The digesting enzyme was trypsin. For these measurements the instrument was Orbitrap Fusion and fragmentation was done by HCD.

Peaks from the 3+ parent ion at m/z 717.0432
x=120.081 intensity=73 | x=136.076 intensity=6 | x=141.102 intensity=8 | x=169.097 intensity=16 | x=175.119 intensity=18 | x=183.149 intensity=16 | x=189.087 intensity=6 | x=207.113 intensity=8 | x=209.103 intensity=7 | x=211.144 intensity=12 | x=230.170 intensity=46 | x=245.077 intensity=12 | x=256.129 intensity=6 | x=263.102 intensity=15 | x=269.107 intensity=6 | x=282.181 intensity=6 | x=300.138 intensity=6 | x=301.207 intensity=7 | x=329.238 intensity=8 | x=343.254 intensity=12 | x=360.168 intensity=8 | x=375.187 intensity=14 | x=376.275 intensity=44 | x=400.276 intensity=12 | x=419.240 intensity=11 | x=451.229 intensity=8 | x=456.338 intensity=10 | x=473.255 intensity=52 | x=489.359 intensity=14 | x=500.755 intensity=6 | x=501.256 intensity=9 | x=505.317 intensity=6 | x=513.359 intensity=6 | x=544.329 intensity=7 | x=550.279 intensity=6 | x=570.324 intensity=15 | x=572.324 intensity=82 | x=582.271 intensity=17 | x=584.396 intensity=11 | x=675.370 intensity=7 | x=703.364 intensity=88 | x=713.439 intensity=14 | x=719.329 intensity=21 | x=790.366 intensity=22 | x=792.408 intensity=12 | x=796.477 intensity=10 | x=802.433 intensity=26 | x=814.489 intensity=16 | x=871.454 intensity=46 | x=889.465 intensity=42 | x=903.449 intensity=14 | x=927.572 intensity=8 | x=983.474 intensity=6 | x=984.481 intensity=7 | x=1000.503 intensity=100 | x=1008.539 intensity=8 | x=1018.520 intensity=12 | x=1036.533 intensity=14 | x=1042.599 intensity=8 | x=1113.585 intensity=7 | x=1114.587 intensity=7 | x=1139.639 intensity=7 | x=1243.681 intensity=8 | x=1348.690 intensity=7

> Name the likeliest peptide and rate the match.
[+229.1629]-AGDVMVSFLPLAHMFER
Confidence: near certain

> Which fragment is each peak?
[(1000.503, "y8"), (703.364, "b5"), (572.324, "b4"), (120.081, "imm. F"), (473.255, "b3"), (871.454, "b7-18"), (230.170, "whole tag"), (889.465, "b7"), (802.433, "b6"), (790.366, "y6"), (719.329, "y5"), (175.119, "y1"), (582.271, "y4"), (183.149, "int. LP-28"), (1036.533, "b8"), (903.449, "y7"), (1018.520, "b8-18"), (211.144, "int. LP"), (419.240, "int. PLAH"), (451.229, "y3"), (1008.539, "a8"), (360.168, "y5^2"), (675.370, "a5"), (1114.587, "y9 iso1"), (544.329, "a4"), (984.481, "y8-17 iso1"), (301.207, "b1"), (209.103, "int. AH"), (1113.585, "y9"), (282.181, "int. PLA"), (550.279, "int. PLAHM"), (983.474, "y8-17"), (269.107, "int. HM"), (500.755, "y8^2")]

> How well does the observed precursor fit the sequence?
Compared with the calculated m/z (717.0427), the error amounts to +0.7 ppm.

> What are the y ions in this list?
y1, y3, y4, y5, y6, y7, y8 and y9.

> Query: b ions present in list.
b1, b3, b4, b5, b6, b7 and b8.